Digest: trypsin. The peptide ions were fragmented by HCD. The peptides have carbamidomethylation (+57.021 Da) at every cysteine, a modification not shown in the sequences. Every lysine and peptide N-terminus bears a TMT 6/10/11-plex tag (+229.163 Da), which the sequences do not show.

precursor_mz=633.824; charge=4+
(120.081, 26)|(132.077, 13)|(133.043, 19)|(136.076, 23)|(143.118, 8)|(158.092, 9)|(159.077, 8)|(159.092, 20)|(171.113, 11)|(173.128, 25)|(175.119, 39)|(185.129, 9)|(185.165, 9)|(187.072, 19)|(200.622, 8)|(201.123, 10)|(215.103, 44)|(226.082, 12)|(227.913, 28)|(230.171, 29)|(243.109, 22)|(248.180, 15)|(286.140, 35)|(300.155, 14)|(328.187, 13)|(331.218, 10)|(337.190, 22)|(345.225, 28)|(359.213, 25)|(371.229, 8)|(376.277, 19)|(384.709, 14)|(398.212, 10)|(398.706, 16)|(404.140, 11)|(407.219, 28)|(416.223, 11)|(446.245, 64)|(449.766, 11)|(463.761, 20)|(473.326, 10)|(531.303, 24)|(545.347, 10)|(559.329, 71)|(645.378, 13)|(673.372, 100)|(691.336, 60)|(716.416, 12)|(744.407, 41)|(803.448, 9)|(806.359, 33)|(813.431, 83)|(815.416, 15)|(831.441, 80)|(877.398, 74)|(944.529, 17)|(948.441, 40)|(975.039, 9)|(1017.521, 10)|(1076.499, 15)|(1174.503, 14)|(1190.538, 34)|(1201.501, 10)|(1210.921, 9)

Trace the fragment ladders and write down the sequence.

The neutral mass calculated from the precursor m/z 633.824 and charge 4+ is 2531.267 Da.

Beginning at water plus a proton (19.018), read the y ions from the C-terminus:
y1 175.119: +156.101 = R
y3 345.225: +170.106 = perhaps A + V, or G + L/I (order unknown)
y4 531.303: +186.078 = W
y5 691.336: +160.033 = C(+57.02)
y6 806.359: +115.023 = D
y7 877.398: +71.039 = A
y8 948.441: +71.043 = A
y9 1076.499: +128.058 = Q
y10 1190.538: +114.039 = N
From the end of the y ladder to the whole peptide (MH+): 1341.74 = a gap of unknown composition

Take a proton (1.007) as the start and read the b series from the N-terminus:
b1 359.213: +358.206 = E with the terminal +229.16
b2 446.245: +87.032 = S
b3 559.329: +113.084 = L/I
b4 673.372: +114.043 = N
b5 744.407: +71.035 = A
b6 831.441: +87.034 = S
b7 944.529: +113.088 = L/I

Joining the ladders at b 944.529 and y 1190.538: 398.21 = a gap of unknown composition

Together the steps give ESLNASL[398.21 Da]NQAADCW[170.106 Da]R, with each open stretch written as its mass. I and L are not distinguished.

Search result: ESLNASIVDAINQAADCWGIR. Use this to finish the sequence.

- VDAI: calculated 398.217, observed 398.21
- GI: calculated 170.106, observed 170.106
Its calculated mass is 2531.264 Da, and the precursor gives 2531.267.

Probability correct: 0.99
Fragment matches:
m/z 133.043: C(cam) immonium
m/z 143.118: internal-GI-CO
m/z 158.092: y1-NH3
m/z 159.077: internal-AS
m/z 159.092: W immonium
m/z 171.113: internal-GI
m/z 173.128: internal-SL-CO
m/z 175.119: y1
m/z 185.129: internal-AI
m/z 187.072: internal-DA
m/z 201.123: internal-SL
m/z 215.103: internal-VD
m/z 230.171: cleaved tag
m/z 243.109: internal-NQ
m/z 286.140: internal-VDA
m/z 300.155: internal-DAI
m/z 328.187: internal-IVD
m/z 331.218: a1
m/z 345.225: y3
m/z 359.213: b1
m/z 371.229: internal-ASIV
m/z 404.140: internal-CWG
m/z 446.245: b2
m/z 531.303: y4
m/z 559.329: b3
m/z 645.378: a4
m/z 673.372: b4
m/z 691.336: y5
m/z 716.416: a5
m/z 744.407: b5
m/z 803.448: a6
m/z 806.359: y6
m/z 813.431: b6-H2O
m/z 831.441: b6
m/z 877.398: y7
m/z 944.529: b7
m/z 948.441: y8
m/z 1076.499: y9
m/z 1190.538: y10